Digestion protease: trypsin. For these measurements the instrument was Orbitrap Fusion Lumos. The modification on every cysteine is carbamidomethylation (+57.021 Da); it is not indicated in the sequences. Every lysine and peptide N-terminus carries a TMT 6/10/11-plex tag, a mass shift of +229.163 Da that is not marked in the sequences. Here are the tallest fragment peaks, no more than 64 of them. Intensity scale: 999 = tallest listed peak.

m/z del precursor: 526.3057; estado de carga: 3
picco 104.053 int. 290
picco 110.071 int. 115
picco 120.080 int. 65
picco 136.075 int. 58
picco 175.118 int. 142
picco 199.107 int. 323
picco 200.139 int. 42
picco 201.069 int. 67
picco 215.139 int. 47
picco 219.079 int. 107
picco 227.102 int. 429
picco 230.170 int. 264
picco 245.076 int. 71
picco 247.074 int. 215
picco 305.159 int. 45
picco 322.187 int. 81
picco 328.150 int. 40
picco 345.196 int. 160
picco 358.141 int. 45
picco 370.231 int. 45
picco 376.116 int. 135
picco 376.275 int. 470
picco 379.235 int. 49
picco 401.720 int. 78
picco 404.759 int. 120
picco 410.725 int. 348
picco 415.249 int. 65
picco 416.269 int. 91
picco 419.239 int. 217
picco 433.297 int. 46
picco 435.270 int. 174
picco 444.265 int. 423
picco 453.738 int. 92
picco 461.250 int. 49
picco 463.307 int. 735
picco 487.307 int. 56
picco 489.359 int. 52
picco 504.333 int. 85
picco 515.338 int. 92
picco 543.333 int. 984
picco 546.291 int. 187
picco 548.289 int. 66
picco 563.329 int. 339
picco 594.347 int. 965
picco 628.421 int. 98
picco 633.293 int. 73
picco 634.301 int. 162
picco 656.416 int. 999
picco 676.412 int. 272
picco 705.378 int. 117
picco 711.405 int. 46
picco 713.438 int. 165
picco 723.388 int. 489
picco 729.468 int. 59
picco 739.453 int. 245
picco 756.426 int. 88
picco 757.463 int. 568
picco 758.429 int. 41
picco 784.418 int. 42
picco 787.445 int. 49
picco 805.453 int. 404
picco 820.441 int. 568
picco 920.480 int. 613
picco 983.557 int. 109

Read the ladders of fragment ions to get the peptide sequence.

The precursor has m/z 526.3057 and charge 3+, which gives a neutral mass of 1575.895 Da.

y ions in order from the C-terminus, measured from water plus a proton (19.018):
y1 376.275: +357.257 = K(+229.16)
y2 463.307: +87.032 = S
y3 594.347: +131.040 = M
y4 723.388: +129.041 = E
y5 820.441: +97.053 = P
From the final y ion to the whole peptide (MH+): 756.46 = a stretch of undetermined residues

For the b series, read from the N-terminus and start from a proton (1.007):
b1 345.196: +344.189 = D with the terminal +229.16
b2 444.265: +99.069 = V
b3 543.333: +99.068 = V
b4 656.416: +113.083 = L/I
b5 757.463: +101.047 = T
b7 983.557: +226.094 = maybe E + P; order not shown
From the last b ion to the whole peptide (MH+, less water): 575.33 = a stretch of undetermined residues

For the matched peptide, DVVLTPEMSK, the calculated mass is 1575.895 Da. Note that the steps do not separate L from I.

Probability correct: 99%
Fragment ions:
104.05  immonium M
199.11  int(TP)
201.07  int(MS-H2O)
215.14  int(LT)
219.08  int(MS)
227.10  int(PE)
230.17  cleaved tag
328.15  int(TPE)
345.20  b(1)
358.14  int(PEM)
376.28  y(1)
401.72  y(5)-H2O++
410.73  y(5)++
416.27  a(2)
444.27  b(2)
461.25  y(6)++
463.31  y(2)
515.34  a(3)
543.33  b(3)
594.35  y(3)
628.42  a(4)
656.42  b(4)
705.38  y(4)-H2O
723.39  y(4)
729.47  a(5)
739.45  b(5)-H2O
757.46  b(5)
820.44  y(5)
983.56  b(7)